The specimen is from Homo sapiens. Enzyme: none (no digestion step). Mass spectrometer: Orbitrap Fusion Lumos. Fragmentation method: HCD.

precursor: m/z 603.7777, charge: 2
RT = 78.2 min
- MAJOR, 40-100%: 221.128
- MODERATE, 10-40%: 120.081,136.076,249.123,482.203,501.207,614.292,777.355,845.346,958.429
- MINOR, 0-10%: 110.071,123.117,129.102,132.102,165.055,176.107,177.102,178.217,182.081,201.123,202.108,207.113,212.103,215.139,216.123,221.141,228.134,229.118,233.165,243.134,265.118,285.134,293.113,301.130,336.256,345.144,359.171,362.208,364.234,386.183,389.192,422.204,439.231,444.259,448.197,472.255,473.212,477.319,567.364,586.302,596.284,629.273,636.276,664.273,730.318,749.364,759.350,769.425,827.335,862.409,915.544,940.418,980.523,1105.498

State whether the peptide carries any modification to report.
None.

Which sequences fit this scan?
TFLDTFHYY
Assignment confidence: 0.99

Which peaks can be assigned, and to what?
110.071	immonium H
120.081	immonium F
136.076	immonium Y
182.081	y1
201.123	internal LD-CO
221.128	a2
229.118	internal LD
249.123	b2
285.134	internal FH
301.130	internal HY
345.144	y2
362.208	b3
386.183	internal TFH
448.197	internal FHY
482.203	y3
501.207	internal DTFH
629.273	y4
730.318	y5
827.335	y6-H2O
845.346	y6
862.409	b7
940.418	y7-H2O
958.429	y7
1105.498	y8

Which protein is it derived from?
Diamine oxidase [copper-containing] (AOC1, P19801), residues 396 to 404.

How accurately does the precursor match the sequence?
m/z (calc) = 603.7769; error = +1.3 ppm.

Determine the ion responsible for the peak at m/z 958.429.
Peak at m/z 958.429, assigned y7: the last 7 residues (LDTFHYY), charge 1+.

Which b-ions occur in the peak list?
b2, b3 and b7.